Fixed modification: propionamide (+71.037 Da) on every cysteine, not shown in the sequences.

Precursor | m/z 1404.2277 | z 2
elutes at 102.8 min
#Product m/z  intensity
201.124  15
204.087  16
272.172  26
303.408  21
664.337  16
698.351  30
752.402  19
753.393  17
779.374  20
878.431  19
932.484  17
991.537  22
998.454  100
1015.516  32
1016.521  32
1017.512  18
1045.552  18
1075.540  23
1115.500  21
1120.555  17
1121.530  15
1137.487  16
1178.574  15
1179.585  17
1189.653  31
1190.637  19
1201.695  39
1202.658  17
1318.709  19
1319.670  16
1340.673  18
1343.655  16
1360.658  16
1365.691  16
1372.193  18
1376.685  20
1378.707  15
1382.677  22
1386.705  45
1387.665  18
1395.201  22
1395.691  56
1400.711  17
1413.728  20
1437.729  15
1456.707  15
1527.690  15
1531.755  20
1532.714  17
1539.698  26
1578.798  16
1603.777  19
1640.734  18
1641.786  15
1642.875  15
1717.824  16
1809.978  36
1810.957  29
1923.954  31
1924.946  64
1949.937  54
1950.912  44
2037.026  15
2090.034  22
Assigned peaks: 991.537 [y8+], 1809.978 [y15+], 698.351 [b6+], 998.454 [b9+ +QGD], 1456.707 [b13+], 1603.777 [b14+ +F], 1717.824 [b15+ +N], 1395.201 [p-H2O++], 1395.691 [p-NH3++]
Putative peptide: RPLESDQGDPFTLFNVFNAWVQVK
Match confidence: 90%
Runners-up: none close
Mods: none | Elemental formula: C130H191N33O37 | Error: +11.7 ppm | Bonds covered: 6 of 23 | Protein match: Probable ATP-dependent RNA helicase DHX34 (DHX34, Q14147) | Protein positions: 633-656 | Taxon: Homo sapiens | Neutral mass: 2806.441 Da | Order not fixed by the main ion series: R1-D6, Q7-D9, P10-L13, F17-K24

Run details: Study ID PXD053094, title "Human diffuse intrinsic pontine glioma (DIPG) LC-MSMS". The origin of the sample is Homo sapiens. The sample: material: anti-Flag immunoprecipitate from whole-cell lysate; extract: Flag affinity pull-down, SDS-PAGE gel bands. Peptides were produced with trypsin as the protease. Fragment spectra were generated by HCD and measured on Q Exactive HF.